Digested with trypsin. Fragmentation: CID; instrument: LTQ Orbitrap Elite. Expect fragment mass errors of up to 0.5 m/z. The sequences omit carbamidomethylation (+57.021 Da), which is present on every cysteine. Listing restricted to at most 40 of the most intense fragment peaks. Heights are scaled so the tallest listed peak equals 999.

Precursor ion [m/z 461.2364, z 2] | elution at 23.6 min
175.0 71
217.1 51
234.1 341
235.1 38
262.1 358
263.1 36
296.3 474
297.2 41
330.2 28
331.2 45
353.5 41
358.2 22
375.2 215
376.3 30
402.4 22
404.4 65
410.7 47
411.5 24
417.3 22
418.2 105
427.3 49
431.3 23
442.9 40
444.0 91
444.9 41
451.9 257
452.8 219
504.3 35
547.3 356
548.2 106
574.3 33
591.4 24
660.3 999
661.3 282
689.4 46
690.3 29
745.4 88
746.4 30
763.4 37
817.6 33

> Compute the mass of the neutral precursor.
Computed: 920.458 Da. Method: (m/z − 1.00728) × 2.

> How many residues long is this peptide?
8 residues.

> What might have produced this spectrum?
NFIESPSK (confidence 99%)

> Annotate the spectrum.
217.1 y2-NH3, 234.1 a2 or y2, 262.1 b2, 331.2 y3, 358.2 b3-NH3, 375.2 b3, 376.3 b3 13C, 404.4 y7(2+), 418.2 y4, 504.3 b4, 547.3 y5, 548.2 y5 13C, 574.3 b5-NH3, 660.3 y6, 661.3 y6 13C

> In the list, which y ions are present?
y3, y4, y5, y6 and y7.

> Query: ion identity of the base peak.
Assignment for m/z 660.3: y6, i.e. the last 6 residues (IESPSK), charge 1+.

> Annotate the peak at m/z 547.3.
Ion y5 is the peak at m/z 547.3: the last 5 residues (ESPSK), charge 1+.